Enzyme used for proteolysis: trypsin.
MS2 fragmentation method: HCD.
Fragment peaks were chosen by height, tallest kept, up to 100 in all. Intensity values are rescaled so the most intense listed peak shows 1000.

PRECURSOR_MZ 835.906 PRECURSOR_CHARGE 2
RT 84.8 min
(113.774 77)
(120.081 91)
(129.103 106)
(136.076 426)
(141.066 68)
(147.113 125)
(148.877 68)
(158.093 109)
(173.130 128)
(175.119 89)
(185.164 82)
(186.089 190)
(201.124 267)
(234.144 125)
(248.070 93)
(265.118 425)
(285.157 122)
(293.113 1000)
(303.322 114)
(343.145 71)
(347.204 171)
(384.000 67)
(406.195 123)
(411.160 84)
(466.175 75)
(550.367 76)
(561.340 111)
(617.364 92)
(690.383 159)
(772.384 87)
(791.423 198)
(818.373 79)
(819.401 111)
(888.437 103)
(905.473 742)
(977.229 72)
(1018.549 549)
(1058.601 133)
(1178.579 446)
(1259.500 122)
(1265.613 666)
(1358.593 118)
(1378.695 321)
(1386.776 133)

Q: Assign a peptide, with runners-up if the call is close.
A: YELSC(cam)INTETIATR
Confidence: confident

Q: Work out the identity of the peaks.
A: y1 at 175.119 | y3 at 347.204 | y5 at 561.340 | y6 at 690.383 | y7 at 791.423 | y8 at 905.473 | y9 at 1018.549 | y10 at 1178.579 | y11 at 1265.613 | y12 at 1378.695 | b2 at 293.113 | b3 at 406.195 | y1-NH3 at 158.093 | y8-NH3 at 888.437 | a2 at 265.118 | int LS-CO at 173.130 | int LS at 201.124 | int SC(cam) at 248.070 | immonium Y at 136.076

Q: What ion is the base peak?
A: Peak m/z 293.113 -> b2: the first 2 residues (YE), charge 1+.